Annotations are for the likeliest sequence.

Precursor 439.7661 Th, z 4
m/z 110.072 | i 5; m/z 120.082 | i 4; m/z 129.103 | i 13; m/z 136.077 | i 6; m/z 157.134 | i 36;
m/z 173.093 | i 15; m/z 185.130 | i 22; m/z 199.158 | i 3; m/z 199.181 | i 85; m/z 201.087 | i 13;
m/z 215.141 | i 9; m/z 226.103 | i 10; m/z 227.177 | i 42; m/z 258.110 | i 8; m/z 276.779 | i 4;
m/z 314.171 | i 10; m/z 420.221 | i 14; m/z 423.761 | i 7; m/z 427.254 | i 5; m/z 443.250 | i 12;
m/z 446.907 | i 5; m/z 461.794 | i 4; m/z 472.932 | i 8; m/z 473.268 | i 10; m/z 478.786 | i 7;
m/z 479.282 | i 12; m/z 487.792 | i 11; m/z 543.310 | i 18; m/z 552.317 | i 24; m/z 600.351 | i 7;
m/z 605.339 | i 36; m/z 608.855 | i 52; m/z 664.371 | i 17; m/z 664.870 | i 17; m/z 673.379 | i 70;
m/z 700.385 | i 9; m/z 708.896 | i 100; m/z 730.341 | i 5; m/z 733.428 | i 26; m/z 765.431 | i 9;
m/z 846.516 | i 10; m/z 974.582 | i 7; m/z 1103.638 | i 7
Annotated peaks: [(420.221, "y(4)"), (605.339, "y(6)"), (733.428, "y(7)"), (846.516, "y(8)"), (423.761, "y(8) 2+"), (974.582, "y(9)"), (487.792, "y(9) 2+"), (1103.638, "y(10)"), (552.317, "y(10) 2+"), (608.855, "y(11) 2+"), (673.379, "y(12) 2+"), (708.896, "y(13) 2+"), (472.932, "y(13) 3+"), (765.431, "y(14) 2+"), (227.177, "b(2)"), (478.786, "y(9)-H2O 2+"), (479.282, "y(9)-NH3 2+"), (543.310, "y(10)-H2O 2+"), (600.351, "y(11)-NH3 2+"), (664.371, "y(12)-H2O 2+"), (664.870, "y(12)-NH3 2+"), (700.385, "y(13)-NH3 2+"), (199.181, "a(2)"), (157.134, "internal-LA-CO"), (173.093, "internal-AE-CO"), (185.130, "internal-LA"), (201.087, "internal-AE"), (258.110, "internal-EQ"), (314.171, "internal-LAE"), (427.254, "internal-LLAE"), (473.268, "y(13) 3+ isotope")]
Peptide call: ILLAELEQLKGKGTSR
How sure: confident
Matched intensity: 90%; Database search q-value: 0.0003; From protein: Vimentin (VIM, A0A6J0UNM8); Protein positions: 129-144; Organism: Pogona vitticeps; Order not fixed by the main ion series: G11-K12, G13-R16

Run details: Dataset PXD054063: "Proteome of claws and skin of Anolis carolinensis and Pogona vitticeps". Species in the dataset: Anolis carolinensis and Pogona vitticeps. Experimental condition: material: back skin. The peptides come from proteins digested with trypsin. How were the spectra acquired? On Orbitrap Exploris 480, using HCD.